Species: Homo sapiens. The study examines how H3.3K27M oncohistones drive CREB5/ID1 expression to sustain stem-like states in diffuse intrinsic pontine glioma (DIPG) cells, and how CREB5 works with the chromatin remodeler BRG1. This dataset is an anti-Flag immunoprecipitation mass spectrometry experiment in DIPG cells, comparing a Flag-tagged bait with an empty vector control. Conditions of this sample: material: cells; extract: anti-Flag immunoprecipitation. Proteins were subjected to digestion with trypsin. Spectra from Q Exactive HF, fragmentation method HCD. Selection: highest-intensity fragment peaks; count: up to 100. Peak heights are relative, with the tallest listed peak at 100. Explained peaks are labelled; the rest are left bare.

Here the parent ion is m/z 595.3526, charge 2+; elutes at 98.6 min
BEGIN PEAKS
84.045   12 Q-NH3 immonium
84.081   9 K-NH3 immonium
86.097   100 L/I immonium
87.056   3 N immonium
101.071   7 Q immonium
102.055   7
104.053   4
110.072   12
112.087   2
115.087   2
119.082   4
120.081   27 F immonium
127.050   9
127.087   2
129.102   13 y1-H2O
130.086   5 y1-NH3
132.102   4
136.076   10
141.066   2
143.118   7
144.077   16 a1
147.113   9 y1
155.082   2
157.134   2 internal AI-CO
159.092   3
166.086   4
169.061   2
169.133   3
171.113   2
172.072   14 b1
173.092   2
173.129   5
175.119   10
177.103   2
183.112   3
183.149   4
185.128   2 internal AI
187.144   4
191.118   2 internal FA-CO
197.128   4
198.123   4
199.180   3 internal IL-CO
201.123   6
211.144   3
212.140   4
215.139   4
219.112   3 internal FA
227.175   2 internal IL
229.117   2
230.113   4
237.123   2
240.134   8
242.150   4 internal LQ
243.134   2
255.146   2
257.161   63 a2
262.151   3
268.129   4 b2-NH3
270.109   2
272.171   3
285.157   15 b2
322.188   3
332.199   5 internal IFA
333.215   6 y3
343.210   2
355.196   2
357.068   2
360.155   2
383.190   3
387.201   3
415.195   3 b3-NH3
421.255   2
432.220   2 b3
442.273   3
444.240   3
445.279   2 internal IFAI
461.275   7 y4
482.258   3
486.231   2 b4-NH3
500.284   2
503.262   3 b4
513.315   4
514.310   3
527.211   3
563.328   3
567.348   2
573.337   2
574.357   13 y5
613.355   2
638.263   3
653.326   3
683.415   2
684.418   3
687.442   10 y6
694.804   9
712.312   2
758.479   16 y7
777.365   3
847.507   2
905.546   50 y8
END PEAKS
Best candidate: [+57.0215]-NIFAILQSVK (85%)
PTMs: carbamidomethylation on the N-terminus | Calculated monoisotopic mass: 1188.6867 Da | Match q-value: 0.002 | Protein match: Parafibromin (CDC73, Q6P1J9) | Position in protein: 248-257 | Organism: Homo sapiens | Observed mass: 1188.691 Da